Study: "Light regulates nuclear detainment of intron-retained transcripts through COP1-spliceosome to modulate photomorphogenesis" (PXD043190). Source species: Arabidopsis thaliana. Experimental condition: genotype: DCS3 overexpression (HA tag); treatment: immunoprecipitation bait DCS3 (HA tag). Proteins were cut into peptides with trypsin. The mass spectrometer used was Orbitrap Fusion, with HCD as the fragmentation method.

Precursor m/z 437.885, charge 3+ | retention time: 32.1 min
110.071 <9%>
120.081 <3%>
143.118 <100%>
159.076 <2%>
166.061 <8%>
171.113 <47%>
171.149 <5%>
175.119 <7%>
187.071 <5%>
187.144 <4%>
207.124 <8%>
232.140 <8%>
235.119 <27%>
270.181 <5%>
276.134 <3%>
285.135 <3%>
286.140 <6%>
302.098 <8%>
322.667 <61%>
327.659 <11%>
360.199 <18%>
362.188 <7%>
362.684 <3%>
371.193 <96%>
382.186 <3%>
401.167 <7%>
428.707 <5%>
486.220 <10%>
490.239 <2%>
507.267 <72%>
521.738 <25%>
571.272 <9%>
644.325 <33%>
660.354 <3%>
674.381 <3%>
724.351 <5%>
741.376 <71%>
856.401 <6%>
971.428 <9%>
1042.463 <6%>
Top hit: AVVADDPHFQGR
Confidence: 99%
Alternatives: none
Mods: none | Elemental formula: C57H86N18O18 | Calculated monoisotopic mass: 1310.6367 Da | Explained intensity: 94% | Precursor neutral mass: 1310.633 Da
Peak labels: immonium H = 110.071, immonium F = 120.081, a2 = 143.118, int AD-CO = 159.076, b2 = 171.113, y1 = 175.119, int AD = 187.071, int PH-CO = 207.124, y2 = 232.140, int PH = 235.119, b3 = 270.181, int FQ = 276.134, int HF = 285.135, int VAD = 286.140, int ADD = 302.098, y5²⁺ = 322.667, y3 = 360.199, y6-NH3²⁺ = 362.684, y6²⁺ = 371.193, int PHF = 382.186, int VADD = 401.167, y7²⁺ = 428.707, y8²⁺ = 486.220, y4-NH3 = 490.239, y4 = 507.267, y9²⁺ = 521.738, b6 = 571.272, y5 = 644.325, y6-NH3 = 724.351, y6 = 741.376, y7 = 856.401, y8 = 971.428, y9 = 1042.463